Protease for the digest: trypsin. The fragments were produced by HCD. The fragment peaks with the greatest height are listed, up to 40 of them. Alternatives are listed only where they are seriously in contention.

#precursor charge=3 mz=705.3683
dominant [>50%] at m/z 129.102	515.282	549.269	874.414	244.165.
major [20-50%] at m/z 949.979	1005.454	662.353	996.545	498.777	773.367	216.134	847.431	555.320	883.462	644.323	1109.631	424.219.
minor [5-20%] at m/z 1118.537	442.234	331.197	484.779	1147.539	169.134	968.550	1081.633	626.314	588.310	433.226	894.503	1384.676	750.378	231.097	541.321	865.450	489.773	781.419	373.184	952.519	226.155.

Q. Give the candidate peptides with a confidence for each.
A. SKSERPPTILMTEEPSSPK
Confidence: 99%

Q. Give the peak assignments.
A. 244.165 = y2, 331.197 = y3, 515.282 = y5, 644.323 = y6, 773.367 = y7, 874.414 = y8, 1005.454 = y9, 1118.537 = y10, 949.979 = y17++, 216.134 = b2, 588.310 = b5, 883.462 = b8, 442.234 = b8++, 996.545 = b9, 498.777 = b9++, 1109.631 = b10, 555.320 = b10++, 129.102 = y1-H2O, 226.155 = y2-H2O, 626.314 = y6-H2O, 865.450 = b8-H2O, 433.226 = b8-H2O++, 489.773 = b9-H2O++, 662.353 = b12-H2O++, 968.550 = a9, 1081.633 = a10, 231.097 = int(TE), 373.184 = int(SER)